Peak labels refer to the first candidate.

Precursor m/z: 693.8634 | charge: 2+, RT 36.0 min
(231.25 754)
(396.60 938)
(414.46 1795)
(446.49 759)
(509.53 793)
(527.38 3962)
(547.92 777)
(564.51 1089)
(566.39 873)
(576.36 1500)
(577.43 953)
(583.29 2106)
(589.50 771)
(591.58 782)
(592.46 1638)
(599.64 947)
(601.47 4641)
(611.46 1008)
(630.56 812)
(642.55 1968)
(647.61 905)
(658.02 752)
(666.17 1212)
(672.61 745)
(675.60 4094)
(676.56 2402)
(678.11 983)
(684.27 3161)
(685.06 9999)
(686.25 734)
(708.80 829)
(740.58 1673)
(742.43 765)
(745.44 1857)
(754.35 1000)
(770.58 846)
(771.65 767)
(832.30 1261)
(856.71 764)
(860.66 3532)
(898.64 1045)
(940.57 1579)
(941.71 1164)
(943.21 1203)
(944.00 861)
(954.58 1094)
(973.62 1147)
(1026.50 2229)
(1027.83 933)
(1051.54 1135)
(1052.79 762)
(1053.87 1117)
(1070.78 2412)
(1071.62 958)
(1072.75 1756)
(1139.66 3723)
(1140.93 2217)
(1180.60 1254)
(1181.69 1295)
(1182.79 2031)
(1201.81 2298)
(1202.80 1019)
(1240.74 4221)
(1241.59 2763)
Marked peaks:
y(2)-NH3: 231.25
b(4): 414.46
b(5)-H2O: 509.53
b(5): 527.38
b(6): 642.55
prec-H2O 2+: 685.06
a(7): 742.43
y(6): 745.44
b(7): 770.58
y(7): 860.66
b(8): 898.64
y(8): 973.62
b(9): 1026.50
b(10): 1139.66
y(10): 1201.81
y(10) iso1: 1202.80
b(11): 1240.74
b(11) iso1: 1241.59
Top candidate: GKVEIDQQQLTQ
Estimated confidence: 99%
Alternative assignments: -
Molecular formula: C58H99N17O22
Calculated mass: 1385.7151 Da
Error: -2.0 ppm
Share of listed intensity explained: 42%
Stretches of unproven order: G1-K2, V3-E4

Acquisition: Sample origin: Homo sapiens. Proteolytic enzyme: trypsin. The fragmentation method was CID, and the measurements were made on LTQ Orbitrap Velos. Fragment m/z values are accurate only to about 0.5.